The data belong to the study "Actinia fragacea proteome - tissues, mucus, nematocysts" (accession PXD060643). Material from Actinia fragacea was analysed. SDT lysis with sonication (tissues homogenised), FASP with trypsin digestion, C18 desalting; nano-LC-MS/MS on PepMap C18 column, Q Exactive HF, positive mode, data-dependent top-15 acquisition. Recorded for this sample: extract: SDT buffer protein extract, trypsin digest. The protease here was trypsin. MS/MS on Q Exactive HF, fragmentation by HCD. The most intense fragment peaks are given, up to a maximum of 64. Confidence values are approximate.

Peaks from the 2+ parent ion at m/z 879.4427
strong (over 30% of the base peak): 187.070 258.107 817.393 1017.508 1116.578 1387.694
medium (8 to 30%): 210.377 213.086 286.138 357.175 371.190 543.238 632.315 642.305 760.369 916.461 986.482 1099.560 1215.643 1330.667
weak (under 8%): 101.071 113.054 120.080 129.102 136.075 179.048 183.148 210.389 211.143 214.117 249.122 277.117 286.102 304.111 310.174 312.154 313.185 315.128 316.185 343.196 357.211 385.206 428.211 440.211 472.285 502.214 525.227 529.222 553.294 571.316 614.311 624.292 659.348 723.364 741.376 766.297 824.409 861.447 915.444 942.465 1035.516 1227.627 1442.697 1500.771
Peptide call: DAALGDVVTVGQC(+57.02)RPLS
Est. probability: 99%
Close rivals: -
PTMs: carbamidomethylation on C13; Formula: C73H124N22O26S; Mass error: -3.9 ppm; Matched intensity: 80%; Bonds covered: 13 of 16
What each peak is: y3 316.185, y4 472.285, y5 632.315, y6 760.369, y7 817.393, y8 916.461, y9 1017.508, y10 1116.578, y11 1215.643, y12 1330.667, y13 1387.694, y14 1500.771, b2 187.070, b3 258.107, b4 371.190, b5 428.211, b6 543.238, b7 642.305, b8 741.376, b14 1442.697, b6-18 525.227, b7-18 624.292, b8-18 723.364, b9-18 824.409, a4 343.196, a7 614.311, int PL-28 183.148, int PL 211.143, int LGD 286.138, int AALG 313.185, int ALGD 357.175, int VTVG 357.211, int LGDV 385.206, int GQC(+57.02)R 502.214, imm(Q) 101.071